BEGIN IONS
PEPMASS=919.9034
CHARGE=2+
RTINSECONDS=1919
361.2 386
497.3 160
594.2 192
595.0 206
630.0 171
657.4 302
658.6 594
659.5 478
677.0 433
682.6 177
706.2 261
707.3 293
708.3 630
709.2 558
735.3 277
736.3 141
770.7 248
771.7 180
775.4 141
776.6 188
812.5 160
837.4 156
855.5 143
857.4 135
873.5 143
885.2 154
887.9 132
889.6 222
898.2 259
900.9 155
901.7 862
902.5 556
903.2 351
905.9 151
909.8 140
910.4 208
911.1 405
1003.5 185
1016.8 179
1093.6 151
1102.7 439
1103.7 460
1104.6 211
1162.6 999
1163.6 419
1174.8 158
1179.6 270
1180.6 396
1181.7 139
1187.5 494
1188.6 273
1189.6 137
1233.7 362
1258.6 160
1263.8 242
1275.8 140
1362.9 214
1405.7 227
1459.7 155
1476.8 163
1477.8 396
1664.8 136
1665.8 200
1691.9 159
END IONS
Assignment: C(+57.02)C(+57.02)ITAAPYRGISC(+47.98)YR
Confidence in the match: good
Modifications: carbamidomethylation on C1, carbamidomethylation on C2 and trioxidation on C13
Chemical formula: C75H119N23O25S3
Monoisotopic mass: 1837.7910 Da
Error: +0.7 ppm
Matched intensity: 20%
Bond coverage: 7 of 14
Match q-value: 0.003
Order not shown by the fragments: C1-I3, T4-A5, P7-Y8, G10-I11, S12-Y14
Fragment annotation:
y9 1162.6
y7 902.5
y9+i 1163.6
precursor-H2O(2+) 911.1
y10 1233.7
b11 1263.8
y12 1405.7
b9 1093.6
b14 1664.8

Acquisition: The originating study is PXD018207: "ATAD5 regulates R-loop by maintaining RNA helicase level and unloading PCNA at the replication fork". Species of origin: Homo sapiens. Enzymatic digestion was performed using trypsin. The peptide ions were fragmented by CID; the mass spectrometer was Orbitrap Fusion Lumos. MS2 resolution: low (0.5 m/z tolerance).